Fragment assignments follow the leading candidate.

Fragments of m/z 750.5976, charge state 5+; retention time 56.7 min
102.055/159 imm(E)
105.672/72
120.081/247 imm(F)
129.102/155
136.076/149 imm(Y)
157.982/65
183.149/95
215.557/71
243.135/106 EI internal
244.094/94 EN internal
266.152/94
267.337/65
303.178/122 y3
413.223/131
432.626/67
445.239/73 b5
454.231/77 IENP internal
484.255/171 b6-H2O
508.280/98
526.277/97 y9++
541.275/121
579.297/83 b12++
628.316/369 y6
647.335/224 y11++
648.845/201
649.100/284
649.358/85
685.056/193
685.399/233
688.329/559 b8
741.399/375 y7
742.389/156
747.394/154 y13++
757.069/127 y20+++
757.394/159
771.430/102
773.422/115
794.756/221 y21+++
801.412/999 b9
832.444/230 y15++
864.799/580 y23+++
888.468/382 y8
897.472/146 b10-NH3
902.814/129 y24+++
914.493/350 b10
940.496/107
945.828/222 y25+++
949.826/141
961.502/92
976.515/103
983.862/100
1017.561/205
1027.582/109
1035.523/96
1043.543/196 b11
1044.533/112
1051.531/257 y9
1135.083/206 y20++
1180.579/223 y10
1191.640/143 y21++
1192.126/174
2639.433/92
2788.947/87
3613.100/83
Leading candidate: KSTAGGGEIIENPILSNFKEGLSILEYFISTHGAR (99%)
PTMs: none | Chemical formula: C168H266N44O53 | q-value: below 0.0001 | Protein: DNA-directed RNA polymerase subunit beta' (rpoC, F0RA29)

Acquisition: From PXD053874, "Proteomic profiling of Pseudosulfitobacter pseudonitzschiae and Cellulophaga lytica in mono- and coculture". Organisms in this study: Cellulophaga lytica and Pseudosulfitobacter pseudonitzschiae. Recorded for this sample: material: cells from agar colonies; medium: RMAR agar (1.2% agar). The protease here was trypsin. Tandem mass spectra were obtained on Orbitrap Exploris 480 by means of HCD fragmentation.